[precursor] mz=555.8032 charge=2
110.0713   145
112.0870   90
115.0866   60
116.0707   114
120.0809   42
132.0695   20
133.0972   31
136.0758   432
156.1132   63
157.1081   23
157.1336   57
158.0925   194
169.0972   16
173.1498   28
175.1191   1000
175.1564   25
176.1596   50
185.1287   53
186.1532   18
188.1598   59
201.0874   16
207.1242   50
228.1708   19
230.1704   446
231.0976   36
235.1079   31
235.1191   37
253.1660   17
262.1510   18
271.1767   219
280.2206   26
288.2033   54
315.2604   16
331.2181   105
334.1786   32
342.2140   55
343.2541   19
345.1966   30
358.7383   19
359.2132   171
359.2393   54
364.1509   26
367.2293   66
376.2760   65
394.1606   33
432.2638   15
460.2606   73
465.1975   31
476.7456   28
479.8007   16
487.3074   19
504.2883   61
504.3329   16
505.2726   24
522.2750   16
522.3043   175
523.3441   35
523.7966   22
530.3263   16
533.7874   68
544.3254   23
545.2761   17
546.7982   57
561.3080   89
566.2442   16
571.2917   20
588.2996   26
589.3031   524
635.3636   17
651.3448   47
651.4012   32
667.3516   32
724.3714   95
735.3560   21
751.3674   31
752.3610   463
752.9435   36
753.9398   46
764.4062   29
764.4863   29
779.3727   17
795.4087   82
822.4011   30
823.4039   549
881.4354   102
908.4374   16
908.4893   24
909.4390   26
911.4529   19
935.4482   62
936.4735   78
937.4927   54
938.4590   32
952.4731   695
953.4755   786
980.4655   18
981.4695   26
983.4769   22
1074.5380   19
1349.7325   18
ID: [+229.1629]-ETEYALR
ID confidence: 99%
Other candidates: none found
Molecular formula: C46[13C]4H80N11[15N]O16 | Calculated monoisotopic mass: 1109.5920 Da | Backbone bonds with an ion: 6 of 6 | Neutral mass: 1109.592 Da
Interpreted peaks: imm R-NH3 at 112.09 | imm Y at 136.08 | y1-H2O at 157.11 | internal AL-CO at 157.13 | y1-NH3 at 158.09 | y1 at 175.12 | internal AL at 185.13 | whole tag at 230.17 | internal TE at 231.10 | internal YA at 235.11 | y2-NH3 at 271.18 | y2 at 288.20 | a1 at 331.22 | y3-NH3 at 342.21 | b1 at 359.21 | y3 at 359.24 | internal EYA at 364.15 | internal TEY at 394.16 | a2 at 432.26 | b2 at 460.26 | internal TEYA at 465.20 | y4-H2O at 504.29 | y4-NH3 at 505.27 | y4 at 522.30 | parent-H2O^2 at 546.80 | a3 at 561.31 | b3-H2O at 571.29 | b3 at 589.30 | y5 at 651.34 | a4 at 724.37 | b4 at 752.36 | a5 at 795.41 | b5 at 823.40

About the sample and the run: Biological source: Synechococcus elongatus PCC 7942 = FACHB-805. Sample details: strain: PCC 7942; time: dawn; extract: soluble supernatant fraction. Peptides were produced with trypsin as the protease. Spectra from Orbitrap Fusion Lumos, fragmentation method HCD.